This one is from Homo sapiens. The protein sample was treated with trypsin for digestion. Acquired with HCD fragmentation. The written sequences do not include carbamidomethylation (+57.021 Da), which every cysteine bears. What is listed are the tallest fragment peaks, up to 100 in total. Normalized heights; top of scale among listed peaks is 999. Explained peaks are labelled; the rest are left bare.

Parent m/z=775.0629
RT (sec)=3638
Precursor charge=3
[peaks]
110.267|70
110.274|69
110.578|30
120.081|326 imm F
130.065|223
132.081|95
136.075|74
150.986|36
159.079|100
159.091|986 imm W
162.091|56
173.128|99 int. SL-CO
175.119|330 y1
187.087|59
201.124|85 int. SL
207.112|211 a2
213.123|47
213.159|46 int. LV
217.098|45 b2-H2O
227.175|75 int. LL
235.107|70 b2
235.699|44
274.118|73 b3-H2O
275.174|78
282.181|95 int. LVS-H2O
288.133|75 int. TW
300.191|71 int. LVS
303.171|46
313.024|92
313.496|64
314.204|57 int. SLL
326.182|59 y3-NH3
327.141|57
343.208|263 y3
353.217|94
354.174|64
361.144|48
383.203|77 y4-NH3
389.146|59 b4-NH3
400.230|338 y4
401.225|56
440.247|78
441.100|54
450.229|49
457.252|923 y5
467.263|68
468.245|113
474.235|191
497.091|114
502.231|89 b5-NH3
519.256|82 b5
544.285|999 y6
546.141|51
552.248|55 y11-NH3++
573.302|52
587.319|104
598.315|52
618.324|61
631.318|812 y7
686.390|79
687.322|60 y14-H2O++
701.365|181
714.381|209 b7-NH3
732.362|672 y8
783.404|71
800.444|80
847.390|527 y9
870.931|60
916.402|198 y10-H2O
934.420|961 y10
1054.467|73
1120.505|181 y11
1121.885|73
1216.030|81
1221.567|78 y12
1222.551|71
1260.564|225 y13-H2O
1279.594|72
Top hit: FSGNLLVSLLGTWSDTSSGGPAR via the M+1 peak
Confidence: very likely
Could also be: -
Mods: none | Elemental formula: C102H160N28O34 | Cleavages seen: 13 of 22